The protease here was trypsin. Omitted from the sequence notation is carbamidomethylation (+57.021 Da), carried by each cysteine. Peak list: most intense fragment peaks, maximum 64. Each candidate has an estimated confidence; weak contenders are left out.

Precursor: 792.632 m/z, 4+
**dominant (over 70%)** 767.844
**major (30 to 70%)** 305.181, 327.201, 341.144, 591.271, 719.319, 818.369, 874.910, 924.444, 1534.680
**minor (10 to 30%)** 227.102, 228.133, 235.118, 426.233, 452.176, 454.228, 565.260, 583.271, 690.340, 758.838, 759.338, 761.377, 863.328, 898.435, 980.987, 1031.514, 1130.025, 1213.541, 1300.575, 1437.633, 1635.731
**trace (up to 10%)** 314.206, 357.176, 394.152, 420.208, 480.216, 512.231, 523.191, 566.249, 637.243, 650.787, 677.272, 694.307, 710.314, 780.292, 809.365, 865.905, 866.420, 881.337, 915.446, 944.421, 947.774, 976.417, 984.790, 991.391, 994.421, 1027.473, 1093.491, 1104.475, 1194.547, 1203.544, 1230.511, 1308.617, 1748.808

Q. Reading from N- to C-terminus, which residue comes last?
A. Residue: lysine (K).

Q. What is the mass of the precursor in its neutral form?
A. (m/z − 1.00728) × 4 = 3166.499 Da.

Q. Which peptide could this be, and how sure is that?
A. VVQPENFEYTIVITPHSGEEHAVGNDTGK, probability 0.90

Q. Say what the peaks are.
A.
y15++	767.844
y18++	924.444
y6+	591.271
y15+	1534.680
PEN internal	341.144
b3+	327.201
y16++	818.369
y14++	719.319
y17++	874.910
y3+	305.181
y13+	1300.575
y7+	690.340
PE internal	227.102
PH internal	235.118
y8+	761.377
VQ internal	228.133
VQPE internal	454.228
y12+	1213.541
y19++	980.987
y15-NH3++	759.338
y15-H2O++	758.838
y20++	1031.514
y16+	1635.731
y9+	898.435
y14+	1437.633
TIV internal	314.206
y15+++	512.231
y14-H2O++	710.314
y17-H2O++	865.905
y10+	1027.473
y13++	650.787
y16-H2O++	809.365
y17+	1748.808
y26+++	947.774
y4+	420.208

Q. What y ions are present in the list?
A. y3, y4, y6, y7, y8, y9, y10, y12, y13, y14, y15, y16, y17, y18, y19, y20 and y26.

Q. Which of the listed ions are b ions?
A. b3.

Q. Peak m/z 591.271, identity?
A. It is y6+ at m/z 591.271: the last 6 residues (GNDTGK), charge 1+.

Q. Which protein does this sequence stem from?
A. Genome polyprotein (A0A5B8EHM4, Dengue virus), residues 129 to 157.